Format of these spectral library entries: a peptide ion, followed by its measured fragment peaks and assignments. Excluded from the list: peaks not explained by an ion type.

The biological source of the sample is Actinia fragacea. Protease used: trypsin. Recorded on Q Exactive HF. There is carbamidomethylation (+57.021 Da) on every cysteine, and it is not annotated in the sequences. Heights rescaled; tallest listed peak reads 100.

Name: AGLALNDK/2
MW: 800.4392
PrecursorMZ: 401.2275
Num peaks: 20
101.071 13 a2
129.066 20 b2
129.102 32 y1-H2O
130.086 11 y1-NH3
143.117 18 internal-GL-CO
147.112 28 y1
157.133 19 internal-LA-CO
171.112 9 internal-GL
185.128 18 internal-LA
200.138 11 internal-LN-CO
228.133 13 internal-LN
242.149 26 b3
262.139 21 y2
359.154 13 y3-NH3
376.181 34 y3
414.196 7 internal-ALND
489.264 48 y4
560.301 100 y5
673.385 17 y6
730.406 28 y7
Probability: 99%